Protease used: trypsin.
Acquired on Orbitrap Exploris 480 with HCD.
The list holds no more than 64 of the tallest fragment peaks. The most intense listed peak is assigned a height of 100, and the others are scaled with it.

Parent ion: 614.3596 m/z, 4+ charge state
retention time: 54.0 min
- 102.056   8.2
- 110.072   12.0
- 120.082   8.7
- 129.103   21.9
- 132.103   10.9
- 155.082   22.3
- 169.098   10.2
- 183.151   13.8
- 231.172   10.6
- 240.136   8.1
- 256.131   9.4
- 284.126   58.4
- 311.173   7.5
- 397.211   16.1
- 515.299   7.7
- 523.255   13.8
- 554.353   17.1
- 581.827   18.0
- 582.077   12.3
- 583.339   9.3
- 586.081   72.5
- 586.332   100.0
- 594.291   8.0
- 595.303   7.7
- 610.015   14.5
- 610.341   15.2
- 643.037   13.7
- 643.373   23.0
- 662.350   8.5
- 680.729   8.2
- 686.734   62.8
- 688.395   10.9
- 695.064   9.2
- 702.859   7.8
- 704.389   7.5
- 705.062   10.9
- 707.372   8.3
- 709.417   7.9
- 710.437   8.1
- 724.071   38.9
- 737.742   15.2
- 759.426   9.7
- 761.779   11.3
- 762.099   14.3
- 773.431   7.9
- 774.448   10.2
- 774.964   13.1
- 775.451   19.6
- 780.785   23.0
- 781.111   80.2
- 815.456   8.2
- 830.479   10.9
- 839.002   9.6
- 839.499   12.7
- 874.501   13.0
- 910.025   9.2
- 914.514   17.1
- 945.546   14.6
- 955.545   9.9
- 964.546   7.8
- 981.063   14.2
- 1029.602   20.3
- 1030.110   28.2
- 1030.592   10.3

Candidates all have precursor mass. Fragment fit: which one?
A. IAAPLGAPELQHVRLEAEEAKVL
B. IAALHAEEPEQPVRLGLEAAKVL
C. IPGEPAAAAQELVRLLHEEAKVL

Answer: C
Number of matched b and y ions: 5 for A, 4 for B and 17 for C.

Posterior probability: 90%
Fragment assignments: {"y1 +L": 132.103, "y2 +V": 231.172, "y6": 688.395, "y12^2": 710.437, "y13^2 +E": 774.964, "y14^2 +Q": 839.002, "y15^2 +A": 874.501, "y15^3": 583.339, "y16^2 +A": 910.025, "y17^2 +A": 945.546, "y18^2 +A": 981.063, "y19^2 +P": 1029.602, "y19^3": 686.734, "y22^3 +PGE": 781.111, "y22^4": 586.081, "b4": 397.211, "b8": 707.372, "b16^2": 815.456, "y14-17^2": 830.479, "a2": 183.151, "PAA internal": 240.136, "PGE internal": 284.126, "PAAA internal": 311.173, "PGEPAA internal": 523.255, "imm(E)": 102.056, "imm(H)": 110.072, "y22^4 M+1": 586.332, "y14^2 M+1": 839.499, "y19^2 M+1": 1030.110}